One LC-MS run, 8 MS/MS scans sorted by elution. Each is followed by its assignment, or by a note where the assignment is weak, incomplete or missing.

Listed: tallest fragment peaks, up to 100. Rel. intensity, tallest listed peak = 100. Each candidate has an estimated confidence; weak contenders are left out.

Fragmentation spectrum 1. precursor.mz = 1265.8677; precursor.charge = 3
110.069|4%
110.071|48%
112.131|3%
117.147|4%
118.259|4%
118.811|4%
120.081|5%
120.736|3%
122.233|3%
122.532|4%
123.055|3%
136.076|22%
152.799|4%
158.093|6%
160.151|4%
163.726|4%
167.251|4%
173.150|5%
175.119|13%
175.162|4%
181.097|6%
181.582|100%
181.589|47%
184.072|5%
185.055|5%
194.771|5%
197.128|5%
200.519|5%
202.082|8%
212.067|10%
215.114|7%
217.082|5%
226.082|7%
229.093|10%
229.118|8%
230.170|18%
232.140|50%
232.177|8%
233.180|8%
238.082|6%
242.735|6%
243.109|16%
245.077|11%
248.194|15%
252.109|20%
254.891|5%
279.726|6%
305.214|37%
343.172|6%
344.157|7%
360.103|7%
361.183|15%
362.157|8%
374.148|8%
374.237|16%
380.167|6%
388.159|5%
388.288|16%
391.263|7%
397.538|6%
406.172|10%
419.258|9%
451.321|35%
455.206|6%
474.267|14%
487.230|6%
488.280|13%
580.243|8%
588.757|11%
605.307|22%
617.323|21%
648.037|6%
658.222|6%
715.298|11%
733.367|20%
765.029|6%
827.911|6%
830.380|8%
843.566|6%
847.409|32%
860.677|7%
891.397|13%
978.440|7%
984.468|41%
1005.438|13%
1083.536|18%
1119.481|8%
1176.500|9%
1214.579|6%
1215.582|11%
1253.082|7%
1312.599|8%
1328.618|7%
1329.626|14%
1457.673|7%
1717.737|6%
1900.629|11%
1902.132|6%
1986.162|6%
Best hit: (+304.21)-S(+79.97)NEC(+57.02)NNNGVELDEDSNYQNMVHNQMLEGR at M+1
Estimated confidence: 45%
Alternative assignments: (+304.21)-S(+79.97)NEC(+57.02)NNNGVELDEDSNYQN(+0.98)MVHNQMLEGR, probability 30%; (+304.21)-S(+79.97)NEC(+57.02)NNNGVELDEDSNYQ(+0.98)NMVHNQMLEGR, probability 20%
Protein: DNA mismatch repair protein (PF3D7_0505500, Q8I447)
Precursor neutral mass: 3794.581 Da (M+1 peak)
Matched peaks for the first candidate: 175.119: y1, 232.140: y2, 361.183: y3, 181.097: y3 2+, 474.267: y4, 605.307: y5, 733.367: y6, 847.409: y7, 984.468: y8, 1083.536: y9, 1214.579: y10, 1328.618: y11, 715.298: b3, 158.093: y1-NH3, 215.114: y2-NH3, 343.172: y3-H2O, 344.157: y3-NH3, 830.380: y7-NH3, 488.280: b2-H3PO4, 617.323: b3-H3PO4, 891.397: b5-H3PO4, 1005.438: b6-H3PO4, 1119.481: b7-H3PO4, 1176.500: b8-H3PO4, 360.103: internal DED, 374.148: internal QNM, 380.167: internal HNQ, 406.172: internal NYQ, 487.230: internal NQML, 110.071: immonium H, 136.076: immonium Y, 305.214: whole tag, 1215.582: y10 iso1, 1329.626: y11 iso1

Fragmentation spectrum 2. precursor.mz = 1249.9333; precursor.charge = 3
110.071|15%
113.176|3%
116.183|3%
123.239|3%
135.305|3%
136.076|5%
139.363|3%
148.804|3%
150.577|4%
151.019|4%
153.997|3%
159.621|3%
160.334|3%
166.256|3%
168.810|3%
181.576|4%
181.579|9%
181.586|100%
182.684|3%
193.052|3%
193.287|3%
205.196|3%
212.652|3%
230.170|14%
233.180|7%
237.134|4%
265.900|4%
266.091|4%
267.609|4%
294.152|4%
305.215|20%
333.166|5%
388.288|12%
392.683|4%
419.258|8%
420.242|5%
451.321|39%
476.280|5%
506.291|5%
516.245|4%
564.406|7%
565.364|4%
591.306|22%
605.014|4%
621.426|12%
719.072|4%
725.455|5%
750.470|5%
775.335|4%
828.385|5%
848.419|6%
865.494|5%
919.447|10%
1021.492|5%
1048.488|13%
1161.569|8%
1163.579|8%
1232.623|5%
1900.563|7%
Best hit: (+304.21)-NGDVNDEIATTTS(+79.97)SNHVNMVLNGNDEGIK(+304.21) at M+1
Estimated confidence: 25%
Alternative assignments: (+304.21)-NGDVNDEIATTTSS(+79.97)NHVNMVLNGNDEGIK(+304.21) at M+1, probability 25%; (+304.21)-NGDVNDEIATT(+79.97)TSSNHVNMVLNGNDEGIK(+304.21) at M+1, probability 15%; (+304.21)-NGDVNDEIATTT(+79.97)SSNHVNMVLNGNDEGIK(+304.21) at M+1, probability 10%; none of these, probability 25%
Precursor neutral mass: 3746.778 Da (M+1 peak)
Matched peaks for the first candidate: 451.321: y1, 564.406: y2, 621.426: y3, 750.470: y4, 865.494: y5, 419.258: b1, 476.280: b2, 591.306: b3, 919.447: b6, 1048.488: b7, 1161.569: b8, 1021.492: b17-H3PO4 2+, 110.071: immonium H, 305.215: whole tag

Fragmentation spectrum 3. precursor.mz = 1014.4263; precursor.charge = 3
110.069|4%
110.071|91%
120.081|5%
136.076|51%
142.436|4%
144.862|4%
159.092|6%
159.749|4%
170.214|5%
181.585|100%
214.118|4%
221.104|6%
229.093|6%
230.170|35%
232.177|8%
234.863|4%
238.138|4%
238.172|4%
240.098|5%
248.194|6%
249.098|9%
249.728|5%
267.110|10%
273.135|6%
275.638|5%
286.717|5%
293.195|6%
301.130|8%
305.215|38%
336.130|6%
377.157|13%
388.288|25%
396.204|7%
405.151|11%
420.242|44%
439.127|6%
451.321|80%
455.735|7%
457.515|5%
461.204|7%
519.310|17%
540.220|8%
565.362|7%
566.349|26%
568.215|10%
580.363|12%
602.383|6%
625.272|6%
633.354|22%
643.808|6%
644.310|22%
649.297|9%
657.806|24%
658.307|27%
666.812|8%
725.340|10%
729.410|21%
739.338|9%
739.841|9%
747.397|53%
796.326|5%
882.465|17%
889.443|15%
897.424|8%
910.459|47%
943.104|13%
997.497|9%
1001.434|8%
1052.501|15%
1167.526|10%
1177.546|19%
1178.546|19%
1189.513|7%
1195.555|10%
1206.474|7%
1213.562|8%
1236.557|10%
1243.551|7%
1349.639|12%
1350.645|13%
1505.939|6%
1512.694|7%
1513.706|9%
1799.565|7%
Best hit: (+304.21)-DVNNYSS(+79.97)EHYLS(+79.97)DYC(+57.02)YDK(+304.21) at M+1
Estimated confidence: 90%
Alternative assignments: (+304.21)-DVNNYSSEHY(+79.97)LS(+79.97)DYC(+57.02)YDK(+304.21) at M+1, probability 5%
Matched intensity: 54%
Protein: Basal complex protein BCP1 (PF3D7_1436200, Q8ILA2)
Precursor neutral mass: 3040.257 Da (M+1 peak)
Order not fixed by the main ion series: S7-S12
Matched peaks for the first candidate: 451.321: y1, 566.349: y2, 729.410: y3, 889.443: y4, 1052.501: y5, 1167.526: y6, 420.242: b1, 519.310: b2, 633.354: b3, 747.397: b4, 910.459: b5, 997.497: b6, 1236.557: y7-H3PO4, 1349.639: y8-H3PO4, 1512.694: y9-H3PO4, 1195.555: b8-H3PO4, 666.812: b9-H3PO4 2+, 882.465: a5, 214.118: internal VN, 229.093: internal NN, 249.098: internal EH-H2O, 267.110: internal EH, 273.135: internal HY-CO, 301.130: internal HY, 439.127: internal DYC(+57.02), 110.071: immonium H, 136.076: immonium Y, 305.215: whole tag, 1350.645: y8-H3PO4 iso1, 1513.706: y9-H3PO4 iso1

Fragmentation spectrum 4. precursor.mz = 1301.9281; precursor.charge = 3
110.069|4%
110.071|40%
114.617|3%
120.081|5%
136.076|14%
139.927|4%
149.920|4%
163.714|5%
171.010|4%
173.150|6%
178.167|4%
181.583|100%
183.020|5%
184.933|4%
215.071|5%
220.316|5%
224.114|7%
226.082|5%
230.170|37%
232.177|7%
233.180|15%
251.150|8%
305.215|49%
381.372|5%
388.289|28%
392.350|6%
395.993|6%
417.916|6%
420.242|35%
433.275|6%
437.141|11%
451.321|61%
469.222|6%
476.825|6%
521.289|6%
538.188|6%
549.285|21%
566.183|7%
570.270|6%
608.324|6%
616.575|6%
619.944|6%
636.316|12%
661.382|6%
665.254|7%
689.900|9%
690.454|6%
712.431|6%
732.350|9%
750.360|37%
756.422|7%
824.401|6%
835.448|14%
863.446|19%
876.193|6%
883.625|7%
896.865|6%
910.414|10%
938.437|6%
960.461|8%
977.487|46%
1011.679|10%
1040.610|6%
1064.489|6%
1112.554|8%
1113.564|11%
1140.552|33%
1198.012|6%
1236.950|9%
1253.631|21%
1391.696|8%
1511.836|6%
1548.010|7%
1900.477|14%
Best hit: (+304.21)-DESNLNYLHS(+79.97)DDEVFMDNSS(+79.97)DQK(+304.21)K(+304.21) at M+1
Estimated confidence: 55%
Alternative assignments: (+304.21)-DESNLNYLHS(+79.97)DDEVFMDNS(+79.97)SDQK(+304.21)K(+304.21) at M+1, probability 40%
Protein: PH domain-containing protein (PF3D7_1141300, Q8IHV2)
Precursor neutral mass: 3902.762 Da (M+1 peak)
Matched peaks for the first candidate: 451.321: y1, 883.625: y2, 1011.679: y3, 420.242: b1, 549.285: b2, 636.316: b3, 750.360: b4, 863.446: b5, 977.487: b6, 1140.552: b7, 1253.631: b8, 1511.836: y8-H3PO4, 756.422: y8-H3PO4 2+, 732.350: b4-H2O, 960.461: b6-NH3, 521.289: a2, 608.324: a3, 835.448: a5, 1112.554: a7, 251.150: internal LH, 110.071: immonium H, 120.081: immonium F, 136.076: immonium Y, 305.215: whole tag, 1113.564: a7 iso1

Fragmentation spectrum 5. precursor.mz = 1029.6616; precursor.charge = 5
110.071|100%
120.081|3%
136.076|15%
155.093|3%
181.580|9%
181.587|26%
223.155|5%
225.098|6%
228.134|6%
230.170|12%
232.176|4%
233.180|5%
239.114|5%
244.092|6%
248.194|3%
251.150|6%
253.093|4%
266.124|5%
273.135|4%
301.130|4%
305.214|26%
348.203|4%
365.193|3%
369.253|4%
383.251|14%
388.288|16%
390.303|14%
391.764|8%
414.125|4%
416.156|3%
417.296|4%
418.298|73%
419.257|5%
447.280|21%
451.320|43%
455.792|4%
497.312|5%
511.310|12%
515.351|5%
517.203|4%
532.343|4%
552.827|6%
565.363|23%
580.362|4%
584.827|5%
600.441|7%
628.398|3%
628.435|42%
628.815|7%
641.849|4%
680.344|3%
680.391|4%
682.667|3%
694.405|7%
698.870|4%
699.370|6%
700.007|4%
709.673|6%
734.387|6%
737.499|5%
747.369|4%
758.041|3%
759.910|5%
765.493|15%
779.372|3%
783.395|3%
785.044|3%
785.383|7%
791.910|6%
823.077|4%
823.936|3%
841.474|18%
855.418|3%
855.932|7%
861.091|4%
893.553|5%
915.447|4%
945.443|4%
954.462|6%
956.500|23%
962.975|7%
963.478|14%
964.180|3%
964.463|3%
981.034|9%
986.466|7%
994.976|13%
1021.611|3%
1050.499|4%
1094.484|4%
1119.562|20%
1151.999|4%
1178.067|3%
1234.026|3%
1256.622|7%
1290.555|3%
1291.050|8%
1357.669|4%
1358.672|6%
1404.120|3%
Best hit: (+304.21)-IPLHQQM(+15.99)NNANEYDHININYDS(+79.97)N(+0.98)DEC(+57.02)LETHYDFENK(+304.21) at M+1
Estimated confidence: 30%
Alternative assignments: (+304.21)-IPLHQQM(+15.99)NNANEYDHININYDS(+79.97)NDEC(+57.02)LETHYDFENK(+304.21) at M+2, probability 25%; (+304.21)-IPLHQQM(+15.99)NNANEYDHININY(+79.97)DSNDEC(+57.02)LETHYDFENK(+304.21) at M+2, probability 20%; (+304.21)-IPLHQQM(+15.99)NNANEYDHININ(+0.98)YDS(+79.97)NDEC(+57.02)LETHYDFENK(+304.21) at M+1, probability 5%; none of these, probability 20%
Precursor neutral mass: 5143.272 Da (M+1 peak)
Matched peaks for the first candidate: 451.320: y1, 565.363: y2, 694.405: y3, 841.474: y4, 956.500: y5, 1119.562: y6, 1256.622: y7, 628.815: y7 2+, 1357.669: y8, 418.298: b1, 515.351: b2, 628.435: b3, 765.493: b4, 383.251: b4 2+, 893.553: b5, 447.280: b5 2+, 1021.611: b6, 511.310: b6 2+, 584.827: b7 2+, 641.849: b8 2+, 698.870: b9 2+, 734.387: b10 2+, 855.932: b12 2+, 994.976: b14 2+, 785.044: b17 3+, 1094.484: y15-H3PO4 2+, 1151.999: y16-H3PO4 2+, 986.466: b14-NH3 2+, 390.303: a1, 600.441: a3, 737.499: a4, 223.155: internal LH-CO, 225.098: internal DH-CO, 228.134: internal IN, 239.114: internal TH, 244.092: internal NE, 251.150: internal LH, 253.093: internal DH, 266.124: internal HQ, 273.135: internal HY-CO, 301.130: internal HY, 348.203: internal PLH, 365.193: internal HIN, 416.156: internal YDH, 517.203: internal THYD, 110.071: immonium H, 120.081: immonium F, 136.076: immonium Y, 305.214: whole tag, 699.370: b9 2+ iso1, 785.383: b17 3+ iso1, 1358.672: y8 iso1

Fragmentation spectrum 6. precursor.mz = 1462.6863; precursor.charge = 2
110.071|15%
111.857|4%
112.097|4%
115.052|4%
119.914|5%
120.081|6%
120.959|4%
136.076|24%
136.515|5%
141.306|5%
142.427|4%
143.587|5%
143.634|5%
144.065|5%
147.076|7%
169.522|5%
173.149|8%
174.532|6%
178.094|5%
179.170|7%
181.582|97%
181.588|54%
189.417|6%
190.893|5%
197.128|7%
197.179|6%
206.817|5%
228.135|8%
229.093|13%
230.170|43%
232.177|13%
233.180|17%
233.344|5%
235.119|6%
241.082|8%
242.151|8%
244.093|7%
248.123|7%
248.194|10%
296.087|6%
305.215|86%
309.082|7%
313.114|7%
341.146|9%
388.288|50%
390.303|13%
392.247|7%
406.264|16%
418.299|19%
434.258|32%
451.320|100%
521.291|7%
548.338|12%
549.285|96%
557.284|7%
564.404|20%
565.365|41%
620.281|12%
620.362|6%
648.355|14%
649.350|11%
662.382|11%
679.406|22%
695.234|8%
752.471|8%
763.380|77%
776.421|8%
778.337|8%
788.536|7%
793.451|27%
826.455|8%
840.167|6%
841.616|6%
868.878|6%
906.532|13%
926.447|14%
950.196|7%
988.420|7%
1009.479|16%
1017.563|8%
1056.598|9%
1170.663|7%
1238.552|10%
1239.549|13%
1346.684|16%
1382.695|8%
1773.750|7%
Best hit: (+304.21)-EDVDYT(+79.97)NDYYNIQLNNNK(+304.21) at M+1
Estimated confidence: 75%
Alternative assignments: (+304.21)-EDVDYTNDY(+79.97)YNIQLNNNK(+304.21) at M+1, probability 15%; (+304.21)-EDVDYTNDYY(+79.97)NIQLNNNK(+304.21) at M+1, probability 5%
Protein: Eukaryotic translation initiation factor 2-alpha kinase PK4 (PK4, C6KTB8)
Precursor neutral mass: 2923.358 Da (M+1 peak)
Matched peaks for the first candidate: 451.320: y1, 565.365: y2, 679.406: y3, 793.451: y4, 906.532: y5, 434.258: b1, 549.285: b2, 648.355: b3, 763.380: b4, 926.447: b5, 548.338: y2-NH3, 662.382: y3-NH3, 776.421: y4-NH3, 1017.563: y6-NH3, 1009.479: b6-H3PO4, 1238.552: b8-H3PO4, 406.264: a1, 521.291: a2, 620.362: a3, 228.135: internal NI, 229.093: internal NN, 242.151: internal IQ, 136.076: immonium Y, 305.215: whole tag, 1239.549: b8-H3PO4 iso1

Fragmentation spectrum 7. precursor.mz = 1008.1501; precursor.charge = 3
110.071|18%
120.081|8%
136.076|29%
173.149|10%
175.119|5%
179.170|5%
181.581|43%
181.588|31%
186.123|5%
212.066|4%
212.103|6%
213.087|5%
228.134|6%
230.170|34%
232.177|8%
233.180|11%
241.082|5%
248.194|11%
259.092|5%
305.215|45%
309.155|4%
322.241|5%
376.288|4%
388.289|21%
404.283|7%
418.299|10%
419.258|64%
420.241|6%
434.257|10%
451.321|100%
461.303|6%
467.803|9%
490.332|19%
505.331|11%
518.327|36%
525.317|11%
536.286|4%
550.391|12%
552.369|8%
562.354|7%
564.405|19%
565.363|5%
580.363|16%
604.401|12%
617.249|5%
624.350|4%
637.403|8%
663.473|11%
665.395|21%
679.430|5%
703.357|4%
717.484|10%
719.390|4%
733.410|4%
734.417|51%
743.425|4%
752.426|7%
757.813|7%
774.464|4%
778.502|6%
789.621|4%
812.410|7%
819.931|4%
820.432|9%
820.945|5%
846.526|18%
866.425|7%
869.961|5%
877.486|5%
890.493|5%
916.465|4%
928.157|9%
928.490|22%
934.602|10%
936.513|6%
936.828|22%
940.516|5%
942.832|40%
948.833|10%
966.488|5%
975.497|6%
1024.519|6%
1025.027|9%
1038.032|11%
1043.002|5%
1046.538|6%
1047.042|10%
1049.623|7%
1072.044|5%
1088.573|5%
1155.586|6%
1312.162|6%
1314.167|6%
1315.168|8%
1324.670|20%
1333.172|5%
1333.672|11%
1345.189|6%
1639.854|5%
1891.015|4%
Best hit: (+304.21)-NVFS(+79.97)PSTS(+79.97)VSNIC(+57.02)DDRDIVK(+304.21) at M+1
Estimated confidence: 30%
Alternative assignments: (+304.21)-NVFS(+79.97)PS(+79.97)TSVSNIC(+57.02)DDRDIVK(+304.21) at M+1, probability 20%; (+304.21)-NVFS(+79.97)PST(+79.97)SVSNIC(+57.02)DDRDIVK(+304.21) at M+1, probability 15%; (+304.21)-NVFSPST(+79.97)S(+79.97)VSNIC(+57.02)DDRDIVK(+304.21) at M+1, probability 15%; none of these, probability 20%
Precursor neutral mass: 3021.428 Da (M+1 peak)
Matched peaks for the first candidate: 451.321: y1, 550.391: y2, 663.473: y3, 778.502: y4, 934.602: y5, 467.803: y5 2+, 1049.623: y6, 525.317: y6 2+, 719.390: y9 2+, 819.931: y11 2+, 419.258: b1, 518.327: b2, 665.395: b3, 1046.538: y16-H3PO4 2+, 734.417: b4-H3PO4, 490.332: a2, 637.403: a3, 120.081: immonium F, 305.215: whole tag, 820.432: y11 2+ iso1, 1047.042: y16-H3PO4 2+ iso1

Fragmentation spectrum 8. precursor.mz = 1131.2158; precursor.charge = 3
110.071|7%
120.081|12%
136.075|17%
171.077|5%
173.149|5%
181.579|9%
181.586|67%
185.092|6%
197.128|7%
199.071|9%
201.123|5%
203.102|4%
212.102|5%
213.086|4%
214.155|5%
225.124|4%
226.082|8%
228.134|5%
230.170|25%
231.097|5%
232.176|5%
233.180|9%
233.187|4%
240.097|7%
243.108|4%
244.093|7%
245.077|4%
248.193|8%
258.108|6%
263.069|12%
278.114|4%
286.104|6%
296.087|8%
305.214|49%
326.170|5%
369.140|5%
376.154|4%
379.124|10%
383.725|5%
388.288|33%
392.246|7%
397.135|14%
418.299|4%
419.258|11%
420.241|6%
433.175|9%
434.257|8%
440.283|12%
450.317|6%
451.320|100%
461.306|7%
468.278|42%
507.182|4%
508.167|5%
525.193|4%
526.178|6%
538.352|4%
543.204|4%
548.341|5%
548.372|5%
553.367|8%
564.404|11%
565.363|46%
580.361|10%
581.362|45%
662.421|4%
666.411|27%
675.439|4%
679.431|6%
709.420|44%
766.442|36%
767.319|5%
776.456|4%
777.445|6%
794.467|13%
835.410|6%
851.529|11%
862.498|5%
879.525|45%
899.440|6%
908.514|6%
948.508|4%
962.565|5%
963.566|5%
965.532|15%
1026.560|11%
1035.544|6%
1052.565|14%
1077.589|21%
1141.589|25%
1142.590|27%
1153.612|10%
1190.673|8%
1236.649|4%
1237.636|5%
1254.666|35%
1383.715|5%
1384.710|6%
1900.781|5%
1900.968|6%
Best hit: (+304.21)-YIQGIM(+15.99)DIES(+79.97)DTEQITTSGNQTNK(+304.21) at M+1
Estimated confidence: 55%
Alternative assignments: (+304.21)-YIQGIM(+15.99)DIESDT(+79.97)EQITTSGNQTNK(+304.21) at M+1, probability 25%; (+304.21)-YIQGIM(+15.99)DIESDTEQIT(+79.97)TSGNQTNK(+304.21) at M+1, probability 15%
Protein: Uncharacterized protein (PF3D7_1346500, A0A5K1K8P9)
Precursor neutral mass: 3390.626 Da (M+1 peak)
Matched peaks for the first candidate: 451.320: y1, 565.363: y2, 666.411: y3, 794.467: y4, 908.514: y5, 965.532: y6, 1052.565: y7, 1153.612: y8, 468.278: b1, 581.362: b2, 709.420: b3, 766.442: b4, 879.525: b5, 1026.560: b6, 1141.589: b7, 1254.666: b8, 1383.715: b9, 548.341: y2-NH3, 776.456: y4-H2O, 777.445: y4-NH3, 948.508: y6-NH3, 1035.544: y7-NH3, 862.498: b5-NH3, 962.565: b6-CH4SO, 1077.589: b7-CH4SO, 1190.673: b8-CH4SO, 1237.636: b8-NH3, 440.283: a1, 553.367: a2, 851.529: a5, 185.092: internal TT-H2O, 203.102: internal TT, 213.086: internal TE-H2O, 231.097: internal TE, 240.097: internal EQ-H2O, 243.108: internal NQ, 258.108: internal EQ, 263.069: internal M(+15.99)D, 376.154: internal IM(+15.99)D, 433.175: internal GIM(+15.99)D, 136.075: immonium Y, 305.214: whole tag, 963.566: b6-CH4SO iso1, 1142.590: b7 iso1, 1384.710: b9 iso1

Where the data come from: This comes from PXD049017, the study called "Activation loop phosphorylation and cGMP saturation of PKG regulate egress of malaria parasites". The sample was obtained from Plasmodium falciparum 3D7. The study examines how stimulation loop phosphorylation (T695) and cGMP binding regulate the Plasmodium falciparum cGMP-dependent protein kinase PKG during egress. Schizonts from a PKG-GFP control line and rapamycin-treated T695A and T695E mutant lines were synchronised with compound 2, released for 15 minutes, and profiled by TMTpro 18-plex phosphoproteomics. All conditions are mixed in each run. The sample: strain: 3D7; material: schizonts; treatment: compound 2 for 2 h then washout for 15 min; extract: phosphopeptides (SMOAC TiO2 and Fe-NTA), high pH reversed-phase fraction; tmt mix: PKG-GFP control, pkg T695A and pkg T695E lines (rapamycin treated), 3 biological x 2 technical replicates; fraction: 4. Protein cleavage by trypsin. The spectra come from Orbitrap Eclipse, and fragmentation was by HCD.